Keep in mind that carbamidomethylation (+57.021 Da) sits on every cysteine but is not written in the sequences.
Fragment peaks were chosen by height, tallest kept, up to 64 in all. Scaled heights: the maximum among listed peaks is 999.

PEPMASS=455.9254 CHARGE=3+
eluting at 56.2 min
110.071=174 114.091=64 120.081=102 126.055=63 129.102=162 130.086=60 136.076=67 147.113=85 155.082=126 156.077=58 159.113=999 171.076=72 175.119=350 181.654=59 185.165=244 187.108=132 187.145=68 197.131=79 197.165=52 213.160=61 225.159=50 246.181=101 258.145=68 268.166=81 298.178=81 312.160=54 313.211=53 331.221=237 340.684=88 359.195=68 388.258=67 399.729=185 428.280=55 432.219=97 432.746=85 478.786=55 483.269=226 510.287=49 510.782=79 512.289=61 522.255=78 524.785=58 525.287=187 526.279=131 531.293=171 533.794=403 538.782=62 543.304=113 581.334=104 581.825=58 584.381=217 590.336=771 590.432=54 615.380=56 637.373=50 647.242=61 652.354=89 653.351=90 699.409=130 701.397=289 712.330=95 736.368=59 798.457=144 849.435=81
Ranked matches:
#1 SVLTTLAHPDRR - very high
Chemical formula: C58H100N20O18; Calculated mass: 1364.7524 Da; Error: +1.4 ppm; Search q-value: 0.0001; Source protein: UDP-N-acetylmuramoyl-L-alanyl-D-glutamate--2,6-diaminopimelate ligase (murE, P9WJL3); Protein positions: 402-413; Order taken from the database: S1-V2, P9-D10
Assigned peaks:
  110.071 Imm-H
  159.113 a2
  175.119 y1
  185.165 int(VL-CO)
  187.108 b2
  213.160 int(VL)
  313.211 y2-H2O
  331.221 y2
  340.684 y5++
  432.746 y7++
  483.269 y8++
  524.785 y9-H2O++
  525.287 y4-H2O
  526.279 y4-NH3
  533.794 y9++
  543.304 y4
  581.334 y10-H2O++
  581.825 y10-NH3++
  590.336 y10++
  615.380 b6
Another precursor seems to contribute: LPGIVAEGR, 2+, precursor 456.27. Ions: b3 268.166, y4 432.219, y5 531.293, y7 701.397

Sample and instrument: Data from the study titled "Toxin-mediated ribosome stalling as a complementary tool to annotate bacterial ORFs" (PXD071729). The sample under study is from Mycobacterium tuberculosis H37Rv. The protease here was trypsin. MS instrument: Orbitrap Eclipse.